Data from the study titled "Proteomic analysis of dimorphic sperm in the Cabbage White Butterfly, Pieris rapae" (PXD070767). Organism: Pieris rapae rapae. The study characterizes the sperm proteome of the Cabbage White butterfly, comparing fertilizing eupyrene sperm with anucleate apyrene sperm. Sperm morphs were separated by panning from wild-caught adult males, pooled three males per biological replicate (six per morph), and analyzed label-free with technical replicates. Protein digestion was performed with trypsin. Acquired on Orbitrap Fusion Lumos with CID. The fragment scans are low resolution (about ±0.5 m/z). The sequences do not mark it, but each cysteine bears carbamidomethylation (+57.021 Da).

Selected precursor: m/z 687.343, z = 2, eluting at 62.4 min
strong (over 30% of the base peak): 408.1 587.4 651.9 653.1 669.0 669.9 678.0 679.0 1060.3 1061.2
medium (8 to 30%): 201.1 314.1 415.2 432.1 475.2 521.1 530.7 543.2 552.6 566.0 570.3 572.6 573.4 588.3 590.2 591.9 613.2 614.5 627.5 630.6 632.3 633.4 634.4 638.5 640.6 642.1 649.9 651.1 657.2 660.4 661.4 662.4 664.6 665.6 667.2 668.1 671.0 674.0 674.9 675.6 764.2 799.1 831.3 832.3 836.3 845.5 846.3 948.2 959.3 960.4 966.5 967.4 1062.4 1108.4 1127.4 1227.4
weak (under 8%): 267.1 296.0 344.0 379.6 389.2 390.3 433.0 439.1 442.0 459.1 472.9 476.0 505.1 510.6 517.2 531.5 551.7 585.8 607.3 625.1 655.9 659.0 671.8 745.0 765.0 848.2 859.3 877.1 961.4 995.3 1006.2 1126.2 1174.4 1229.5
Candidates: {"SIITQYM[+15.9949]ICTK": "99%"}
Theoretical neutral mass: 1372.6731 Da; Matched intensity: 32%; Cleavages seen: 8 of 10; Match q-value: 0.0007; Observed mass: 1372.671 Da; Order not shown by the fragments: S1-I2, C9-T10
Peak labels:
201.1,b2
296.0,b3-H2O
314.1,b3
408.1,y3
415.2,b4
521.1,y4
530.7,y8^2
543.2,b5
587.4,y9^2
668.1,y5
678.0,parent-H2O^2
831.3,y6
832.3,y6 iso1
836.3,b7-NH3
959.3,y7
960.4,y7 iso1
966.5,b8
967.4,b8 iso1
1060.3,y8
1061.2,y8 iso1
1108.4,b9-H2O
1227.4,b10